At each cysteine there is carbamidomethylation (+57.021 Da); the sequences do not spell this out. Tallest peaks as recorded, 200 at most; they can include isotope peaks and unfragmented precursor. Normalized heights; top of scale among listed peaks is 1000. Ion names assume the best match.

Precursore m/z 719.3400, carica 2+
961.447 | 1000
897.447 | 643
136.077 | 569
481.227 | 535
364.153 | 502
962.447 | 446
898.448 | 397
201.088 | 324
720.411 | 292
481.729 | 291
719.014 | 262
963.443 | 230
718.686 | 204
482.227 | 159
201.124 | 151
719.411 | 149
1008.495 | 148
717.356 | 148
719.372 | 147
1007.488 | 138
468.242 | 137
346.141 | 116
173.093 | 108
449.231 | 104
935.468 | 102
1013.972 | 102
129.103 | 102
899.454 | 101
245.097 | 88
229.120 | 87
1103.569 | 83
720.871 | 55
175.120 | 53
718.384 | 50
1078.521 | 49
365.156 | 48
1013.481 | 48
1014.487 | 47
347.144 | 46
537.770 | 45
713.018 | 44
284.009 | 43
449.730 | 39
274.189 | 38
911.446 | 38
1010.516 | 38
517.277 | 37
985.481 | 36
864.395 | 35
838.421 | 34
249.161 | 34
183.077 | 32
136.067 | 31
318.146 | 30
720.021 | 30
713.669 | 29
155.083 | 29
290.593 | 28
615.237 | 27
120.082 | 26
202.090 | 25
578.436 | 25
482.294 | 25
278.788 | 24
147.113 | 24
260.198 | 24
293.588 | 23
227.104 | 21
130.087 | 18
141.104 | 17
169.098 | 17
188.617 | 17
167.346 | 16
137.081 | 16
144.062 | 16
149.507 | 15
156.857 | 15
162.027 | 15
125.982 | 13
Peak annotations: {"175.120": "y1", "274.189": "y2", "517.277": "y4", "717.356": "y6", "864.395": "y7", "961.447": "y8", "481.227": "y8²⁺", "537.770": "y9²⁺", "201.088": "b2", "364.153": "b3", "897.447": "y8-CH4SO", "449.231": "y8-CH4SO²⁺", "183.077": "b2-H2O", "346.141": "b3-H2O", "173.093": "a2", "201.124": "internal EV-CO", "229.120": "internal EV", "245.097": "internal PM(ox)", "136.077": "imm Y", "137.081": "imm Y+i", "202.090": "b2+i", "347.144": "b3-H2O+i", "365.156": "b3+i", "449.730": "y8-CH4SO²⁺+i", "481.729": "y8²⁺+i", "482.227": "y8²⁺+2i", "898.448": "y8-CH4SO+i", "899.454": "y8-CH4SO+2i", "962.447": "y8+i", "963.443": "y8+2i"}
Putative peptide: EAYLPM(ox)AENEVR
Assignment confidence: 0.90
Next best: none in contention
Mods: oxidation on M6 | Error: +3.4 ppm | Cleavages seen: 8 of 11 | Source protein: Molybdopterin synthase catalytic subunit (MOCS2, O96007) | Residues: 93-104 | Measured neutral mass: 1436.665 Da | Residues the ladder does not order: E1-A2, A7-E8, N9-E10

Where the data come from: Sample: Homo sapiens. These are HCD spectra.